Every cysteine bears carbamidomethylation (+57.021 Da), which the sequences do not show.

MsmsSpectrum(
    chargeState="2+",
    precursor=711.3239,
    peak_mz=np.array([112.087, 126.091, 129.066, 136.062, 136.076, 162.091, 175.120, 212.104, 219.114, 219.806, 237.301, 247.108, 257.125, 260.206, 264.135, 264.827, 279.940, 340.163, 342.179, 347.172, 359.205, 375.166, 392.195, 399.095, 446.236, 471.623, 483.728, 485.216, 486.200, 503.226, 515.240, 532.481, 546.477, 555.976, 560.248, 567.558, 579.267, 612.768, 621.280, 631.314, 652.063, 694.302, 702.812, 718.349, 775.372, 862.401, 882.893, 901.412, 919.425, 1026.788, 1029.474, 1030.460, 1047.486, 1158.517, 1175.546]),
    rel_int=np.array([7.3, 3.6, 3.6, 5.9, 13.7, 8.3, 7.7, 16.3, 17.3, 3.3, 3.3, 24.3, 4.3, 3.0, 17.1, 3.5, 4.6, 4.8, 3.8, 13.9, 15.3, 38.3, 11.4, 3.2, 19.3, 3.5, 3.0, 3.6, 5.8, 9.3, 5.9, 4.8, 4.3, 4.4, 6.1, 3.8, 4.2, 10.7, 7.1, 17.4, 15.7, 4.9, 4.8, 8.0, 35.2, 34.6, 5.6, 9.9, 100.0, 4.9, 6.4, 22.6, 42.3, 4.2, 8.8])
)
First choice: [+26.0157]-YGQQGSGSGQSPSR
Chance of being right: 80%
Could also be: nothing close
Observed mass: 1420.633 Da
Peak annotations:
112.09	Imm-R-NH3
136.08	Imm-Y
162.09	a1+
175.12	y1+
219.11	a2+
247.11	b2+
257.13	internal-QQ
342.18	y3-NH3+
347.17	a3+
359.21	y3+
375.17	b3+
446.24	y4+
485.22	b4-H2O+
486.20	b4-NH3+
503.23	b4+
515.24	y11-H2O++
560.25	b5+
579.27	y12-H2O++
631.31	y6+
702.81	parent-NH3++
718.35	y7+
775.37	y8+
862.40	y9+
901.41	y10-H2O+
919.43	y10+
1029.47	y11-H2O+
1030.46	y11-NH3+
1047.49	y11+
1158.52	y12-NH3+
1175.55	y12+

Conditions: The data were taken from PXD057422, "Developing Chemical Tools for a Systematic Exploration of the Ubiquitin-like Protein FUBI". The biological source of the sample is Homo sapiens. Sample conditions: strain: HEK293T; material: cell lysate pulldown; extract: neutravidin affinity pulldown. Enzymatic digestion was performed using trypsin. MS used: Orbitrap Exploris 480. Where isotope peaks gave a fragment's charge, it was converted to its singly charged m/z.